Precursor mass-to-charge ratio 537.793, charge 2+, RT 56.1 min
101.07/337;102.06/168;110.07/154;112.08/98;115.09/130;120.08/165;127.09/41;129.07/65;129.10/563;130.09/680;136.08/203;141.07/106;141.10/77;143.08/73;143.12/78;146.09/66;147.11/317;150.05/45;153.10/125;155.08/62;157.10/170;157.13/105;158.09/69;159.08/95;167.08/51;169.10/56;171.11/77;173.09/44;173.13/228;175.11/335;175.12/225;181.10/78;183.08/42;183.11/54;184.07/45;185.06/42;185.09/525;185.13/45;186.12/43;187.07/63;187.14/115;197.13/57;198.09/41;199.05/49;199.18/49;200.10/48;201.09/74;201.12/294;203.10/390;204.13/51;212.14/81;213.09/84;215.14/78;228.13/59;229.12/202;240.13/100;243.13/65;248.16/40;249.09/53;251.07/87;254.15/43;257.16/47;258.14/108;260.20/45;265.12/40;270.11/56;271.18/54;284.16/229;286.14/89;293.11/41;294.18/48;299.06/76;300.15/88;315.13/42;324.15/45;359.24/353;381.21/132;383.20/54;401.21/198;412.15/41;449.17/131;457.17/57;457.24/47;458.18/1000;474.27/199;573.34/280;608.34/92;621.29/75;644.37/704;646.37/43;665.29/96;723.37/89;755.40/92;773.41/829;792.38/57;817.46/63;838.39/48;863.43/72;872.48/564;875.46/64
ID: TTVEAVDALR
Match probability: 99%
Other contenders: -
Mods: none | Matched intensity: 36% | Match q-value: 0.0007 | Order taken from the database: A8-L9
Marked peaks: 175.12 (y1); 359.24 (y3); 474.27 (y4); 573.34 (y5); 644.37 (y6); 773.41 (y7); 872.48 (y8); 203.10 (b2); 158.09 (y1-NH3); 271.18 (y2-NH3); 457.24 (y4-NH3); 755.40 (y7-H2O); 185.09 (b2-H2O); 284.16 (b3-H2O); 175.11 (a2); 286.14 (internal AVD); 300.15 (internal VEA); 102.06 (imm E)

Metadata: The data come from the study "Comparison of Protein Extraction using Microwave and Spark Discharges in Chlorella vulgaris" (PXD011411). Source organism: Chlorella vulgaris. The study compares protein extraction from the green alga Chlorella vulgaris by classical microwave treatment and by a self-developed spark discharge (plasma), and looks at protein modifications to judge which method is gentler. Proteins were recovered from the supernatant and the pellet, processed either directly after treatment or after 2 h incubation on ice. Pellets bead-homogenised in TRIS/NaCl/TCEP buffer with CHAPS rinse; acetone precipitation, TCEP reduction, iodoacetamide alkylation, trypsin digestion, C18 stage-tip desalting; nano-LC reversed-phase C18 245 min gradient on Q Exactive, DDA Top10 HCD, label-free. Sample conditions: material: whole cells; treatment: spark discharge; extract: pellet; time: directly processed. Proteins were digested with trypsin. Tandem mass spectra were obtained on Q Exactive by means of HCD fragmentation.